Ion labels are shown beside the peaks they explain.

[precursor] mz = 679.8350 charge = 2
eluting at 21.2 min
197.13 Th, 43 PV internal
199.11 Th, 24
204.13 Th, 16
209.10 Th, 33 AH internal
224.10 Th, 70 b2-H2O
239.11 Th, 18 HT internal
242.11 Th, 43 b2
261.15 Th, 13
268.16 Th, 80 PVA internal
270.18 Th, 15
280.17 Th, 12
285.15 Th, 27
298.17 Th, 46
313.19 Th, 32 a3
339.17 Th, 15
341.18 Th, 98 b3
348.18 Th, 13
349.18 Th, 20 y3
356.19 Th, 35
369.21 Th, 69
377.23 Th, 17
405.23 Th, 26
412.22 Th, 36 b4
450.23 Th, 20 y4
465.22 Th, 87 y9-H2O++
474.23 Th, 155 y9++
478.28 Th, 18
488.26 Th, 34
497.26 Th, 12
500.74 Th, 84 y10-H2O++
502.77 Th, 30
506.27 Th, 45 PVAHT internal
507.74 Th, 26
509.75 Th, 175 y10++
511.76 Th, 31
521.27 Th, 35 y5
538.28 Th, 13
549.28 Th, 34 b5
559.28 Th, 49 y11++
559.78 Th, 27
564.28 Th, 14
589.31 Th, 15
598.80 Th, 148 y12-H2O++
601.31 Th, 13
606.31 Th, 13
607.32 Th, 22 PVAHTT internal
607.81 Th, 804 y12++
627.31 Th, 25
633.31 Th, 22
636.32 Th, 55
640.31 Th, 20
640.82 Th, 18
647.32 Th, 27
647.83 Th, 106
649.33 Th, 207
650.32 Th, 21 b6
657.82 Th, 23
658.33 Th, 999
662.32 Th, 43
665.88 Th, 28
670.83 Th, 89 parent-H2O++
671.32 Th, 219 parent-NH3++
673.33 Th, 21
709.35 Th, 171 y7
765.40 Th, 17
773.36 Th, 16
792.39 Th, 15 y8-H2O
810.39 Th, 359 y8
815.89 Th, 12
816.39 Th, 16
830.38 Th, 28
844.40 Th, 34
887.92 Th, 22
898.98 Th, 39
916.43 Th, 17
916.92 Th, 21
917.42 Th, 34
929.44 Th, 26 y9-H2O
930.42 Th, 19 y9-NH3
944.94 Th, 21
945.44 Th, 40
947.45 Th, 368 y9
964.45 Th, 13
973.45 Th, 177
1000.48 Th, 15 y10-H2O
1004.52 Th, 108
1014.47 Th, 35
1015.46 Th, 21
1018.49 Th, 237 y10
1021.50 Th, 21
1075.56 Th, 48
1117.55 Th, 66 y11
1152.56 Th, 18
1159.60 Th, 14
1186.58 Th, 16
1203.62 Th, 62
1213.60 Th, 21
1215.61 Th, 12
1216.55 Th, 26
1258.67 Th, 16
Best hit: [+43.0058]-TPVAHTTSATSSR [very high, 99%]
PTMs: carbamylation on the N-terminus
Molecular formula: C54H91N19O22
Calculated monoisotopic mass: 1357.6586 Da
Mass error: -2.3 ppm
Explained intensity: 55%
Backbone bonds with an ion: 9 of 12
Source protein: Mucin-6 (MUC6, Q6W4X9)
Residues: 1780-1792
Taxon: Homo sapiens
Observed mass: 1357.655 Da

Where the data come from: This one is from Homo sapiens. Experimental condition: strain: BT-474; material: cultured breast cancer cells; extract: full proteome, hydrophilic strong anion exchange fractionation; fraction: 2. Enzymatic digestion was performed using trypsin. Fragmentation: HCD.